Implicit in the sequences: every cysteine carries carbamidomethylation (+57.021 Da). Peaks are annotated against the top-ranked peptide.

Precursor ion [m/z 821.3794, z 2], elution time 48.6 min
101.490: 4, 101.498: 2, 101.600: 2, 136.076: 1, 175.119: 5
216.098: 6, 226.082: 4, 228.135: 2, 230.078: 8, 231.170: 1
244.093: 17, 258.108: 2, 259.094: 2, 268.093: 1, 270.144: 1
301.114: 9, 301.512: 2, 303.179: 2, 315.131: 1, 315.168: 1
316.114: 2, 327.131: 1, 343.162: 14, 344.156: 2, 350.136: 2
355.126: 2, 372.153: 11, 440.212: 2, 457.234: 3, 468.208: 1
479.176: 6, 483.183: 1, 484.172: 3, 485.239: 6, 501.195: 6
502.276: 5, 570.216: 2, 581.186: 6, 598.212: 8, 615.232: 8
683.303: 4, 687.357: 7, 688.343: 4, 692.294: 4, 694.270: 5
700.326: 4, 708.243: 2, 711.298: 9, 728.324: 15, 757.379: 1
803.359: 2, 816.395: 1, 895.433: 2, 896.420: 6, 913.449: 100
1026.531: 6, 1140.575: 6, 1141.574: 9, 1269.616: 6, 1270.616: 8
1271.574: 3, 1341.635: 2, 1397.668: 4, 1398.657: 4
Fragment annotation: 175.12 = y1, 303.18 = y2, 502.28 = y4, 687.36 = y6, 816.40 = y7, 913.45 = y8, 457.23 = y8 2+, 1026.53 = y9, 1140.58 = y10, 1269.62 = y11, 1397.67 = y13, 244.09 = b2, 301.11 = b3, 372.15 = b4, 501.20 = b5, 615.23 = b6, 728.32 = b7, 895.43 = y8-H2O, 896.42 = y8-NH3, 226.08 = b2-H2O, 355.13 = b4-NH3, 483.18 = b5-H2O, 484.17 = b5-NH3, 598.21 = b6-NH3, 711.30 = b7-NH3, 216.10 = a2, 344.16 = a4, 700.33 = a7, 228.14 = int. NI, 258.11 = int. EGA, 315.13 = int. AEN, 1141.57 = y10 M+1, 1270.62 = y11 M+1
Proposed sequence: NEGAENIPEGQAQQR with an M+1 precursor, 0.85; else something else, 0.15
Modified residues: none
Molecular formula: C65H105N23O27
Calculated monoisotopic mass: 1639.7550 Da
Bonds covered: 11 of 14
Source protein: Y-box-binding protein 1 (YBX1, Q06066)
Species: Gallus gallus
Measured neutral mass: 1640.744 Da (M+1 peak)

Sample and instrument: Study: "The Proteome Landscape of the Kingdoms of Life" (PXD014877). Conditions of this sample: organism: Gallus gallus; fraction: high-pH fraction 7. Digestion: trypsin. Setup: Q Exactive, HCD.